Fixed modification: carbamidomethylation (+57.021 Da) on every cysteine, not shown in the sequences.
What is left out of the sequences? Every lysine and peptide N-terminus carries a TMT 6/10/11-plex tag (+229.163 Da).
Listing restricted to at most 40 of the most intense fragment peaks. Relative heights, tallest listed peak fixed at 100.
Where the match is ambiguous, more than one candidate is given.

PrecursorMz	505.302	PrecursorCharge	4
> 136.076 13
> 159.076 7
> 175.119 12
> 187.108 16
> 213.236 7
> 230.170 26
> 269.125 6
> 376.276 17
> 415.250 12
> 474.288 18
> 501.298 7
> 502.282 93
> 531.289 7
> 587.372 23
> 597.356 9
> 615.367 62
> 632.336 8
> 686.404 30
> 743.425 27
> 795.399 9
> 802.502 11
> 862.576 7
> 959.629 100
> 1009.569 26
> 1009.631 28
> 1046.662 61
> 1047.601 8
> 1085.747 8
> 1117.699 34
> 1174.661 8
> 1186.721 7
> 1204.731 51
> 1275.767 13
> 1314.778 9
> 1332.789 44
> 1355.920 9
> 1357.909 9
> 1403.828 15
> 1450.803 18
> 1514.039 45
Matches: {"GAGSIAGASASPKEK": 0.99}
Chemical formula: C79[13C]12H155N20[15N]3O27 | Share of listed intensity explained: 72% | Source protein: Desmoplakin (DSP, P15924) | Position in protein: 2014-2028 | Protein's organism: Homo sapiens
Peak annotations:
159.076: internal AS
230.170: whole tag
376.276: y(1)
415.250: b(3)
474.288: a(4)
502.282: b(4)
587.372: a(5)
597.356: b(5)-H2O
615.367: b(5)
686.404: b(6)
743.425: b(7)
862.576: y(3)
959.629: y(4)
1046.662: y(5)
1117.699: y(6)
1186.721: y(7)-H2O
1204.731: y(7)
1275.767: y(8)
1314.778: y(9)-H2O
1332.789: y(9)
1403.828: y(10)

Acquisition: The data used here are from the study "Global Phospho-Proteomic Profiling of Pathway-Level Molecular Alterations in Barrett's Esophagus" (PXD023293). Biological source: Homo sapiens. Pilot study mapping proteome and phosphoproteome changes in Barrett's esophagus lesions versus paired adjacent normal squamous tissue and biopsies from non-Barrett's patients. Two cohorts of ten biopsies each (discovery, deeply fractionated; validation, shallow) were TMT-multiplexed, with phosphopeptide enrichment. Sample conditions: material: esophageal biopsy; multiplexed: Barrett's esophagus, paired adjacent normal and non-Barrett's control biopsies. The proteins underwent trypsin digestion. Instrument used: Q Exactive HF-X. Charge deconvolution was applied to those fragments whose charge was readable.